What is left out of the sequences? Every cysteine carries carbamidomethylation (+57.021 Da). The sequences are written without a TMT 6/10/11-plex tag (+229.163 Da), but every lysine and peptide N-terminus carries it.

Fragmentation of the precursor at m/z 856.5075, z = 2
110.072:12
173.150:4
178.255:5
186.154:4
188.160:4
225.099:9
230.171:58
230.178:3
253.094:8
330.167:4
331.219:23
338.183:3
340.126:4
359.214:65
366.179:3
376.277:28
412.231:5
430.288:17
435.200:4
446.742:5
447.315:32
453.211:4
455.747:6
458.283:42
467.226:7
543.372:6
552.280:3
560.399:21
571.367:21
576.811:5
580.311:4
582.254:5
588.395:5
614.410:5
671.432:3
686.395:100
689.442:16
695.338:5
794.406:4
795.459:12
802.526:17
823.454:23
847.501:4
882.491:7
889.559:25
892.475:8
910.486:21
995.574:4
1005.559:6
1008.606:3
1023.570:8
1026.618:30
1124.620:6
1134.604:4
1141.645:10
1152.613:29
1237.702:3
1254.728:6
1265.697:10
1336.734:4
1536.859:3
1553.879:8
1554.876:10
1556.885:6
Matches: {"EVLDHSLEIAK": "99%"}
Modified residues: only the fixed ones
Precursor mass error: +4.8 ppm
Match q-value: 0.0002
Protein's organism: Desulfitobacterium hafniense
Observed mass: 1711.000 Da
Stretches of unproven order: none
Explained peaks: 376.277 is y1, 447.315 is y2, 560.399 is y3, 689.442 is y4, 802.526 is y5, 889.559 is y6, 1026.618 is y7, 1141.645 is y8, 1254.728 is y9, 359.214 is b1, 458.283 is b2, 571.367 is b3, 686.395 is b4, 823.454 is b5, 412.231 is b5 2+, 910.486 is b6, 455.747 is b6 2+, 1023.570 is b7, 1152.613 is b8, 576.811 is b8 2+, 1265.697 is b9, 1336.734 is b10, 671.432 is y4-H2O, 1008.606 is y7-H2O, 1124.620 is y8-NH3, 1237.702 is y9-NH3, 892.475 is b6-H2O, 446.742 is b6-H2O 2+, 1005.559 is b7-H2O, 1134.604 is b8-H2O, 331.219 is a1, 430.288 is a2, 543.372 is a3, 795.459 is a5, 882.491 is a6, 995.574 is a7, 847.501 is parent-H2O 2+, 225.099 is int. HS, 253.094 is int. DH, 330.167 is int. SLE, 338.183 is int. HSL, 340.126 is int. DHS, 366.179 is int. LDH, 453.211 is int. LDHS, 467.226 is int. HSLE, 110.072 is Imm-H, 230.171 is tag ion

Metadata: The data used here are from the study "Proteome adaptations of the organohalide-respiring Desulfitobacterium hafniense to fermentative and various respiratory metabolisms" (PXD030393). The sample material stems from Desulfitobacterium hafniense DCB-2. Sample details: strain: DCB-2; material: cells; extract: OFF-Gel peptide fraction; fraction: 02. Proteins were proteolysed with trypsin. Spectra from Orbitrap Fusion Lumos, fragmentation method HCD.